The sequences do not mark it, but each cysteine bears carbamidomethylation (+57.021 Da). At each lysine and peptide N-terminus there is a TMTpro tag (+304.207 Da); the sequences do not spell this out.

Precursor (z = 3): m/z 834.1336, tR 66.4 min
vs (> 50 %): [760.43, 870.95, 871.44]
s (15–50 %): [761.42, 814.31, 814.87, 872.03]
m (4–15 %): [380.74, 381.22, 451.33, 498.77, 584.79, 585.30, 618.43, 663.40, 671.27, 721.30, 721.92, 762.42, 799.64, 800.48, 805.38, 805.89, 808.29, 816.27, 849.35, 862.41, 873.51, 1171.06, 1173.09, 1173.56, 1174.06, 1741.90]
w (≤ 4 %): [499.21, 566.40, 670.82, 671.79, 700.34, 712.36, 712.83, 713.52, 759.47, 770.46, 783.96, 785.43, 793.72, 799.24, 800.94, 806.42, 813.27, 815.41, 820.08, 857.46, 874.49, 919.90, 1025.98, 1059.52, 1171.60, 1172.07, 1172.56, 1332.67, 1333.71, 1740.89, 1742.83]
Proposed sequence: SKGDGDTATWLPPDK (very strong, 99%)
Precursor error: -0.0 ppm
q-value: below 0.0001
Source protein: GmrSD restriction endonucleases C-terminal domain-containing protein (KY5_3305c, A0A291QA12)
Residues: 171-185
Species: Streptomyces formicae
Precursor neutral mass: 2499.379 Da
Order not shown by the fragments: S1-D4, G5-D6, T7-A8
Fragment matches: 871.44 b11++ | 760.43 y4+ | 761.42 y4+ 13C | 814.87 b10++ | 380.74 y4++ | 873.51 y5+ | 451.33 y1+ | 663.40 y3+ | 584.79 b6++ | 498.77 b4++ | 721.30 b9++ | 1059.52 y6+ | 874.49 y5+ 13C | 1740.89 b11+ | 566.40 y2+ | 670.82 b8++ | 1332.67 y9+

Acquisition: The sample was prepared from Streptomyces formicae. Conditions of this sample: material: whole-cell biomass; medium: SFM agar; time: 5 days growth. The digestion used trypsin. Acquired on Orbitrap Eclipse with CID. Fragment m/z values are accurate only to about 0.5.